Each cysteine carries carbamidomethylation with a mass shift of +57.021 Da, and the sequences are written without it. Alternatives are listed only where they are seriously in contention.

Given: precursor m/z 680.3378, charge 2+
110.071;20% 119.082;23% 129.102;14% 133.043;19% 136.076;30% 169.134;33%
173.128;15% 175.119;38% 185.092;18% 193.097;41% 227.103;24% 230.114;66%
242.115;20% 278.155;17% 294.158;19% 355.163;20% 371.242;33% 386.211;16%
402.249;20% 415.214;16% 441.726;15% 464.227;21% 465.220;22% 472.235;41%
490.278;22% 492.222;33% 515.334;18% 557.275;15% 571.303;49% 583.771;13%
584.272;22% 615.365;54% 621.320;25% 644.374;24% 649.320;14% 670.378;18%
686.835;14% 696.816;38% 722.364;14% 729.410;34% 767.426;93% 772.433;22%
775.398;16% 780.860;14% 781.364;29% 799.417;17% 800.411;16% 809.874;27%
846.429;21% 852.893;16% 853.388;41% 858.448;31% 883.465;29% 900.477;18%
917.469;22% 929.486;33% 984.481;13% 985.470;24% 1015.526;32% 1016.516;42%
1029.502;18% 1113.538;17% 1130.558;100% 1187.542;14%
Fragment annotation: 175.119 is y1, 371.242 is y3, 615.365 is y5, 729.410 is y6, 858.448 is y7, 929.486 is y8, 1016.516 is y9, 1130.558 is y10, 230.114 is b2, 1113.538 is y10-NH3, 557.275 is y10-NH3^2
Best candidate: TQNSAENPFPVR
Match confidence: 99%
Could also be: none found
Molecular formula: C58H90N18O20 | Share of listed intensity explained: 27% | Bond coverage: 8 of 11 | Measured neutral mass: 1358.661 Da
Another precursor seems to contribute: PEQHPPITETTTGAASNGCPVVGHMK/4 at m/z 679.83, with 227.103 is b2, 278.155 is y2, 355.163 is b3, 415.214 is y3, 472.235 is y4, 492.222 is b4, 571.303 is y5, 767.426 is y7, 984.481 is y9, 1029.502 is b9

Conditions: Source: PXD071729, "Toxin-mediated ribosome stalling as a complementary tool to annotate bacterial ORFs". Species: Mycobacterium tuberculosis H37Rv. Proteolysis was carried out with trypsin. For these measurements the instrument was Orbitrap Eclipse.